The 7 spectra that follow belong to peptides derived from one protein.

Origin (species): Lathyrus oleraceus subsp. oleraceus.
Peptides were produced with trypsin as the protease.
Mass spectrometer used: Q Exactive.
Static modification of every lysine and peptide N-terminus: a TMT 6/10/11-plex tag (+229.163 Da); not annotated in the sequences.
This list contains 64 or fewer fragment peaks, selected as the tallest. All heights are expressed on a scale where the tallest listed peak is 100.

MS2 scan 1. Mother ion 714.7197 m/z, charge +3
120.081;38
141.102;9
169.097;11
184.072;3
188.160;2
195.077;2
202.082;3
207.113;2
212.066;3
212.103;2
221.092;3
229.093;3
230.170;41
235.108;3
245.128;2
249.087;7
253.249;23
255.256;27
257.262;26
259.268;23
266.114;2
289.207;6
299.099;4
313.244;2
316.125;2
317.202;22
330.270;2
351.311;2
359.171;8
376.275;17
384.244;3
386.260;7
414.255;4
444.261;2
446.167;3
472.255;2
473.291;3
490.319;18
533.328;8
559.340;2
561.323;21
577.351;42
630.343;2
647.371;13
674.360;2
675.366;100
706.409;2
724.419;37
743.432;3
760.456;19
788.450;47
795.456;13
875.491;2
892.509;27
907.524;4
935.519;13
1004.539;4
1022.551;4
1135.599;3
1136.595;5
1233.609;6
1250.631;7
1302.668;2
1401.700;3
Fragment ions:
  376.275 y1
  490.319 y2
  577.351 y3
  724.419 y4
  795.456 y5
  892.509 y6
  317.202 b1
  414.255 b2
  561.323 b3
  675.366 b4
  788.450 b5
  935.519 b6
  1022.551 b7
  1136.595 b8
  1250.631 b9
  473.291 y2-NH3
  559.340 y3-H2O
  706.409 y4-H2O
  1004.539 b7-H2O
  1233.609 b9-NH3
  1401.700 b11-NH3
  289.207 a1
  386.260 a2
  533.328 a3
  647.371 a4
  760.456 a5
  907.524 a6
  141.102 int. PA-CO
  169.097 int. PA
  184.072 int. SN-H2O
  202.082 int. SN
  207.113 int. FS-CO
  212.103 int. NP
  229.093 int. NN
  235.108 int. FS
  245.128 int. PF
  316.125 int. SNN
  359.171 int. PFN
  472.255 int. PFNI
  120.081 F immonium
  230.170 whole tag
Peptide candidates:
1. SPFNIFSNNPAFSNK 99%

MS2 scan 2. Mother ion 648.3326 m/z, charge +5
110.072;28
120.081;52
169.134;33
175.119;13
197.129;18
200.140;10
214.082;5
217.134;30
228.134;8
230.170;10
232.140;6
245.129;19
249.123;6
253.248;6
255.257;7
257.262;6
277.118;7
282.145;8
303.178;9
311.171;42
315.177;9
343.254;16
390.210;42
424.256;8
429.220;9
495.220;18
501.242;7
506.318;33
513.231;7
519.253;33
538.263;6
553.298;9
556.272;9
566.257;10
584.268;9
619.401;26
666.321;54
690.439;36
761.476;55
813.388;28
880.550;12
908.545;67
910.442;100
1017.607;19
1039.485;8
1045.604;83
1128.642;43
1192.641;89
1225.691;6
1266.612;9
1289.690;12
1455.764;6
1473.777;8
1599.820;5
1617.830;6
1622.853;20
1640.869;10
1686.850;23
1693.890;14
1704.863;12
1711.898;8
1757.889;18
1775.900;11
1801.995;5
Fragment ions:
  175.119 y1
  232.140 y2
  303.178 y3
  390.210 y4
  519.253 y5
  666.321 y6
  813.388 y7
  910.442 y8
  1039.485 y9
  1266.612 y11
  343.254 b1
  506.318 b2
  619.401 b3
  690.439 b4
  761.476 b5
  908.545 b6
  1045.604 b7
  1192.641 b8
  1289.690 b9
  1473.777 b11
  1617.830 b13
  1704.863 b14
  1775.900 b15
  501.242 y5-H2O
  1128.642 b8-CH4SO
  1225.691 b9-CH4SO
  1455.764 b11-H2O
  1599.820 b13-H2O
  1640.869 b14-CH4SO
  1686.850 b14-H2O
  1711.898 b15-CH4SO
  1757.889 b15-H2O
  880.550 a6
  1017.607 a7
  169.134 int. PV-CO
  197.129 int. PV
  200.140 int. NL-CO
  217.134 int. PF-CO
  228.134 int. NL
  245.129 int. PF
  249.123 int. FE-CO
  277.118 int. FE
  282.145 int. PPS
  311.171 int. PVN
  424.256 int. PVNL
  513.231 int. PPSSGS
  553.298 int. PVNLE
  110.072 H immonium
  120.081 F immonium
  230.170 whole tag
Peptide candidates:
1. LYIAAFHM[+15.9949]PPSSGSAPVNLEPFFESAGR 99%

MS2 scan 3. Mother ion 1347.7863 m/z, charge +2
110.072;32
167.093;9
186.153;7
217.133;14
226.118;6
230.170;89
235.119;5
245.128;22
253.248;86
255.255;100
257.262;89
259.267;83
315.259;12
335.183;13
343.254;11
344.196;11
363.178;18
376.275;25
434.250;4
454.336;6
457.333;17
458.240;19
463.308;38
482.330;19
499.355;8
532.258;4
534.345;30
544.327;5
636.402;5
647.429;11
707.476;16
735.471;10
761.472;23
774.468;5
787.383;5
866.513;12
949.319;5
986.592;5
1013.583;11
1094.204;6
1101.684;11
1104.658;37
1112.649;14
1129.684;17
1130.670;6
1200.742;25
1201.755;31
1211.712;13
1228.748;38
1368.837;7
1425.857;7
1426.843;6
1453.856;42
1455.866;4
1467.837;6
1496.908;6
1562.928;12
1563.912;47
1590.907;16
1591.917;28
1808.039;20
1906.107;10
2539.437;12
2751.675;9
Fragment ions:
  376.275 y1
  463.308 y2
  534.345 y3
  647.429 y4
  761.472 y5
  1104.658 y8
  343.254 b1
  499.355 b2
  1129.684 b8
  1228.748 b9
  1453.856 b12
  1590.907 b13
  482.330 b2-NH3
  636.402 b4-NH3
  735.471 b5-NH3
  866.513 b6-NH3
  1013.583 b7-NH3
  1112.649 b8-NH3
  1211.712 b9-NH3
  315.259 a1
  1101.684 a8
  1200.742 a9
  1425.857 a12
  1562.928 a13
  226.118 int. PAG
  344.196 int. PFV
  363.178 int. PAGH
  458.240 int. PFVN
  532.258 int. PGVMF
  110.072 H immonium
  230.170 whole tag
  1201.755 a9 13C
  1591.917 b13 13C
Peptide candidates:
1. LRPGVMFVVPAGHPFVNIASK 99%

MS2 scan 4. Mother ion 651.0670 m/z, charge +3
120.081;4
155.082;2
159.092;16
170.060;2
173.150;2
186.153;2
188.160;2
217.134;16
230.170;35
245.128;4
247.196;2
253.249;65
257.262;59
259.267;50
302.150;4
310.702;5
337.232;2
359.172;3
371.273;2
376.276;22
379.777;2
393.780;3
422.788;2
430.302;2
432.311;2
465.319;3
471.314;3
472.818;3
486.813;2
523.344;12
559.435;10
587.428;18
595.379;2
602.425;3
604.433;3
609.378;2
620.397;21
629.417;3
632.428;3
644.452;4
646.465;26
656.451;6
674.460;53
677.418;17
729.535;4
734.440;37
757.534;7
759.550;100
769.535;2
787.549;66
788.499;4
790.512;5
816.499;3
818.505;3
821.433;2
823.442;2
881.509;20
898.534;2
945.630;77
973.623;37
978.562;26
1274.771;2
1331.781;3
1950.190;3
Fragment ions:
  376.276 y1
  523.344 y2
  620.397 y3
  310.702 y3++
  677.418 y4
  734.440 y5
  881.509 y6
  978.562 y7
  587.428 b1
  674.460 b2
  787.549 b3
  973.623 b4
  609.378 b6++
  1274.771 b7
  1331.781 b8
  656.451 b2-H2O
  769.535 b3-H2O
  559.435 a1
  646.465 a2
  759.550 a3
  945.630 a4
  155.082 int. GP
  217.134 int. PF-CO
  245.128 int. PF
  302.150 int. PFG
  359.172 int. PFGG
  120.081 F immonium
  159.092 W immonium
  230.170 whole tag
Peptide candidates:
1. KSLWPFGGPFK 99%

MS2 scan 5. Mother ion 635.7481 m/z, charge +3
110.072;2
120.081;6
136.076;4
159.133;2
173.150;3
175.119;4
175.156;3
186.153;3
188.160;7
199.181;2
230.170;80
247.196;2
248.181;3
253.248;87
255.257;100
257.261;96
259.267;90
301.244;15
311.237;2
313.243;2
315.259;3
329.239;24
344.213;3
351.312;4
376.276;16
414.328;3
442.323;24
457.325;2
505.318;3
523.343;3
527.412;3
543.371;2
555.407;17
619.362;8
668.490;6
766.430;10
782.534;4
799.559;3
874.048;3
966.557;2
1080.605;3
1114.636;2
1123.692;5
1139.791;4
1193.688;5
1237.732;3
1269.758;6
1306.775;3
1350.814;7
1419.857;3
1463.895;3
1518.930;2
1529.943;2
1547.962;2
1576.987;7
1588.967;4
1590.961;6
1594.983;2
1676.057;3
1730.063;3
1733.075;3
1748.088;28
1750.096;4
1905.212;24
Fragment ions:
  376.276 y1
  505.318 y2
  619.362 y3
  766.430 y4
  1123.692 y5
  1237.732 y6
  1350.814 y7
  1463.895 y8
  1576.987 y9
  329.239 b1
  442.323 b2
  555.407 b3
  668.490 b4
  782.534 b5
  1139.791 b6
  1529.943 b9
  301.244 a1
  414.328 a2
  527.412 a3
  1905.212 prec
  120.081 F immonium
  230.170 whole tag
Peptide candidates:
1. VLILNKFNEK 90%

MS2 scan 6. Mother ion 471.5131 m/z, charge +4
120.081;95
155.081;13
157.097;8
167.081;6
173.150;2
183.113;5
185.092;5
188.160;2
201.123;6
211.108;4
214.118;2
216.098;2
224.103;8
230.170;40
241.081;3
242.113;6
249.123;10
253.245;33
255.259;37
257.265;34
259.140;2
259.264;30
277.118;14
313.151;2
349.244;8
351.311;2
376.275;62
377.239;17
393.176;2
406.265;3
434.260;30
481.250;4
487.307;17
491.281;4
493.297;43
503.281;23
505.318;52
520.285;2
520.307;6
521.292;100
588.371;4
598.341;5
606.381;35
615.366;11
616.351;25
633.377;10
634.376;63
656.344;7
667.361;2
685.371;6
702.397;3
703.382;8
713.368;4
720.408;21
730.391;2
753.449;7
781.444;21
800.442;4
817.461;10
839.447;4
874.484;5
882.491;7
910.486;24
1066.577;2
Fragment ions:
  376.275 y1
  505.318 y2
  633.377 y3
  720.408 y4
  817.461 y5
  874.484 y6
  377.239 b1
  434.260 b2
  521.292 b3
  634.376 b4
  781.444 b5
  910.486 b6
  1066.577 b8
  487.307 y2-H2O
  615.366 y3-H2O
  616.351 y3-NH3
  702.397 y4-H2O
  703.382 y4-NH3
  800.442 y5-NH3
  503.281 b3-H2O
  349.244 a1
  406.265 a2
  493.297 a3
  606.381 a4
  753.449 a5
  882.491 a6
  155.081 int. GP
  157.097 int. VG
  167.081 int. PS-H2O
  183.113 int. SL-H2O
  185.092 int. PS
  201.123 int. SL
  216.098 int. SQ
  224.103 int. GPS-H2O
  242.113 int. GPS
  249.123 int. FE-CO
  277.118 int. FE
  313.151 int. PSQ
  120.081 F immonium
  230.170 whole tag
Peptide candidates:
1. FGSLFEVGPSQEK 99%

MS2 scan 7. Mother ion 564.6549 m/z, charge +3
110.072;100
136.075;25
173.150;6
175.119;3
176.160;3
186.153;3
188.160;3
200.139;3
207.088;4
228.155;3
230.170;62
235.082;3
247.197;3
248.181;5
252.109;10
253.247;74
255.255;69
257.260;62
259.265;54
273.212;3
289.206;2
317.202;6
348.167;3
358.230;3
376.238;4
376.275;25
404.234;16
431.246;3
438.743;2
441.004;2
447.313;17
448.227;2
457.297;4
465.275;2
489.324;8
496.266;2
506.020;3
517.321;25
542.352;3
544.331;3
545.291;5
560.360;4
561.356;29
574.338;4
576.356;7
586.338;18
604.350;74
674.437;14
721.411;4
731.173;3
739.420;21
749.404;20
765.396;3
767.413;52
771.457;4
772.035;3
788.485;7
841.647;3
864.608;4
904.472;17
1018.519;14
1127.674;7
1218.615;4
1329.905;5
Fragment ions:
  376.275 y1
  447.313 y2
  561.356 y3
  674.437 y4
  788.485 y5
  317.202 b1
  404.234 b2
  517.321 b3
  604.350 b4
  767.413 b5
  904.472 b6
  1018.519 b7
  544.331 y3-NH3
  771.457 y5-NH3
  586.338 b4-H2O
  749.404 b5-H2O
  289.206 a1
  376.238 a2
  489.324 a3
  576.356 a4
  739.420 a5
  252.109 int. HN
  110.072 H immonium
  136.075 Y immonium
  230.170 whole tag
Peptide candidates:
1. SSISYHNINAK 99%

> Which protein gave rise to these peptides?
p54 protein (p54, O49927, Pisum sativum).

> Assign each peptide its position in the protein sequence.
VLILNKFNEK (109-118), LYIAAFHMPPSSGSAPVNLEPFFESAGR (199-226), KSLWPFGGPFK (278-288), SPFNIFSNNPAFSNK (289-303), FGSLFEVGPSQEK (304-316), SSISYHNINAK (377-387), LRPGVMFVVPAGHPFVNIASK (388-408).

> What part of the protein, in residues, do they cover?
That is 109 of 483 residues, so 23%.